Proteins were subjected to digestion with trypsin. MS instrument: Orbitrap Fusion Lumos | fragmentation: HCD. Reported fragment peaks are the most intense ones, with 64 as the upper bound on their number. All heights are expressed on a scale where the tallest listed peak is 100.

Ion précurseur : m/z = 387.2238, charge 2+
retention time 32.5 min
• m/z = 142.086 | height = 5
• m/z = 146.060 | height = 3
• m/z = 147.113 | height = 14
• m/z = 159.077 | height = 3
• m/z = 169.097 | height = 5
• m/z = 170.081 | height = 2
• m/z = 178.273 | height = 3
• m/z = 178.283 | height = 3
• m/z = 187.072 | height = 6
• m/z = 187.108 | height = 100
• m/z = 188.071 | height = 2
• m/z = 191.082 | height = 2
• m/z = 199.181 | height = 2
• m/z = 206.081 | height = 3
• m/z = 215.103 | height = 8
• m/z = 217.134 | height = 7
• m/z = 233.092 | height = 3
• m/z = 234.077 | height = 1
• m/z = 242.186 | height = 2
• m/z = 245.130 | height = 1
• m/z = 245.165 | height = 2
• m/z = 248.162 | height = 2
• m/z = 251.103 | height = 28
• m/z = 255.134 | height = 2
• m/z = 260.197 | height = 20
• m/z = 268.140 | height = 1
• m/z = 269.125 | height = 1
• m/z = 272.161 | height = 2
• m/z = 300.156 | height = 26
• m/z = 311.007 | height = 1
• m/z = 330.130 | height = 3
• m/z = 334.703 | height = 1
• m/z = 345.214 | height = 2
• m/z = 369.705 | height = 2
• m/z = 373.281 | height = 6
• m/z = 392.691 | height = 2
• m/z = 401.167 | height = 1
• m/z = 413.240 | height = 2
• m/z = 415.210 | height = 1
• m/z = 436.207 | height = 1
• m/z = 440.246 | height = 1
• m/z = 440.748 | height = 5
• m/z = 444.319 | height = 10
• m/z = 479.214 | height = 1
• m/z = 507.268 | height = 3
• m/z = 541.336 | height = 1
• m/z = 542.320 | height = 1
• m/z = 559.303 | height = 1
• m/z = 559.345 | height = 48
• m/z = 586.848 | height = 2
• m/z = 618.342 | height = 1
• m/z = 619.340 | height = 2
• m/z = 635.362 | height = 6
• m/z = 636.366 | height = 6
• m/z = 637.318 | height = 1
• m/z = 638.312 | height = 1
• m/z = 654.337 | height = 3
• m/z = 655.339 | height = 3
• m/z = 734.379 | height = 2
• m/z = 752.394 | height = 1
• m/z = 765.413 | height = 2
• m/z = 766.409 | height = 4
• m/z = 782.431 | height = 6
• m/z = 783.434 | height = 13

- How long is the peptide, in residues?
  7 residues.

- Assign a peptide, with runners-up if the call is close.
  DVDALLK (0.99)

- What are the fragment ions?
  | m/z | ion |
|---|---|
| 147.113 | y1 +K |
| 260.197 | y2 +L |
| 373.281 | y3 +L |
| 444.319 | y4 +A |
| 559.345 | y5 +D |
| 215.103 | b2 +DV |
| 330.130 | b3 +D |
| 401.167 | b4 +A |
| 242.186 | y2-18 |
| 541.336 | y5-18 |
| 542.320 | y5-17 |
| 187.108 | a2 |
| 159.077 | internal-DA-28 |
| 187.072 | internal-DA |
| 300.156 | internal-DAL |
| 413.240 | internal-DALL |